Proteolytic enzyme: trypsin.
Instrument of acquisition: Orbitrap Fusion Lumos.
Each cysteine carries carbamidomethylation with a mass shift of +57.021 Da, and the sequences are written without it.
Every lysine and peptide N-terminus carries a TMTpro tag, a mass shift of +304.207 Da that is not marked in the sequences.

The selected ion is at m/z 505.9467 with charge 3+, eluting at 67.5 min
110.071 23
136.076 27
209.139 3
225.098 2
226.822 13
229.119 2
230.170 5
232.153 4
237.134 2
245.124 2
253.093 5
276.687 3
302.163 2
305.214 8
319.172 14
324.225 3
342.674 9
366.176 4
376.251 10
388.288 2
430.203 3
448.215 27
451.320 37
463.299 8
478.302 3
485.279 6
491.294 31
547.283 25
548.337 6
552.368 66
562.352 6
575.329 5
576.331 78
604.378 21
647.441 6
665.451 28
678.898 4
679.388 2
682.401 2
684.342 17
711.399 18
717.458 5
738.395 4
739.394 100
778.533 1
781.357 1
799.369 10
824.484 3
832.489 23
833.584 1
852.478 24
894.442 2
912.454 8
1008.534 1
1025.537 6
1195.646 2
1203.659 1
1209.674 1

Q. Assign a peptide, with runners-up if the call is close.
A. WILDHVEGSR - 99%

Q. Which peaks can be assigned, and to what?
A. {"319.172": "y(3) +GSR", "448.215": "y(4) +E", "547.283": "y(5) +V", "684.342": "y(6) +H", "342.674": "y(6)^2+", "799.369": "y(7) +D", "912.454": "y(8) +L", "1025.537": "y(9) +I", "491.294": "b(1) +W", "604.378": "b(2) +I", "717.458": "b(3) +L", "832.489": "b(4) +D", "485.279": "b(5)^2+ +H", "245.124": "y(2)-NH3", "430.203": "y(4)-H2O", "781.357": "y(7)-H2O", "894.442": "y(8)-H2O", "463.299": "a(1)", "366.176": "internal LDH", "110.071": "imm H", "305.214": "cleaved tag"}